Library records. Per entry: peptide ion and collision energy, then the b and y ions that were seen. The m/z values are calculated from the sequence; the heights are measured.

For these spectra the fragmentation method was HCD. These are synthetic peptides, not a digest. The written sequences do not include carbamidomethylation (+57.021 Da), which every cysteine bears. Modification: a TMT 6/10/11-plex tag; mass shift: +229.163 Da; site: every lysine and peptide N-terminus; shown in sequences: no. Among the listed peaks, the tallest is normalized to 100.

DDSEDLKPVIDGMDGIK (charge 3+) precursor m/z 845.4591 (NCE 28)
376.276;47 = y1
460.224;18 = b2
546.381;47 = y3
631.337;65 = b7²⁺
729.398;24 = b9²⁺
785.940;24 = b10²⁺
791.326;35 = b5
843.454;100 = b11²⁺
849.470;53 = y6
872.526;53 = y12²⁺
937.484;6 = b13²⁺
964.497;12 = y7
994.998;24 = b14²⁺
1023.509;6 = b15²⁺
1038.077;12 = y15²⁺
1273.702;18 = y10

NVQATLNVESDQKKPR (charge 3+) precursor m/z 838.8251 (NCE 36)
175.119;27 = y1
272.172;22 = y2
344.213;43 = b1
443.282;25 = b2
557.877;100 = y5²⁺
571.340;27 = b3
615.390;10 = y6²⁺
629.430;5 = y3
642.377;18 = b4
658.906;35 = y7²⁺
723.427;5 = y8²⁺
743.425;25 = b5
772.962;5 = y9²⁺
829.983;20 = y10²⁺
856.509;12 = b6
886.525;8 = y11²⁺
937.049;12 = y12²⁺
943.523;5 = b13²⁺
970.552;20 = b7
972.568;25 = y13²⁺
1036.597;25 = y14²⁺
1069.620;10 = b8
1086.131;15 = y15²⁺
1114.746;10 = y5
1122.152;10 = b14²⁺
1170.678;40 = b15²⁺
1198.663;10 = b9
1229.773;5 = y6
1316.805;10 = y7
1400.722;25 = b11
1445.848;8 = y8
1544.916;5 = y9

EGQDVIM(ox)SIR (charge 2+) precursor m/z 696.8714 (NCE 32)
175.119;44 = y1
288.203;8 = y2
359.213;40 = b1
375.235;12 = y3
416.234;12 = b2
544.293;12 = b3
659.320;100 = b4
734.423;20 = y6
758.388;52 = b5
871.472;44 = b6
1018.508;8 = b7
1034.530;12 = y9
1105.540;8 = b8
1218.624;8 = b9

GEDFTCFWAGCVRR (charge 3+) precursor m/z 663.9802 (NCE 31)
175.119;57 = y1
215.648;2 = y3²⁺
287.192;3 = b1
324.174;8 = y5²⁺
331.220;3 = y2
359.693;10 = y6²⁺
416.234;5 = b2
430.288;2 = y3
452.732;14 = y7²⁺
526.266;11 = y8²⁺
531.261;68 = b3
590.319;4 = y4
606.282;5 = y9²⁺
647.341;20 = y5
656.806;6 = y10²⁺
678.330;30 = b4
718.378;20 = y6
730.340;100 = y11²⁺
779.377;35 = b5
787.853;10 = y12²⁺
852.375;5 = y13²⁺
904.457;12 = y7
908.411;61 = b13²⁺
939.408;54 = b6
1051.525;5 = y8
1086.476;59 = b7
1211.556;3 = y9
1272.556;4 = b8
1343.593;2 = b9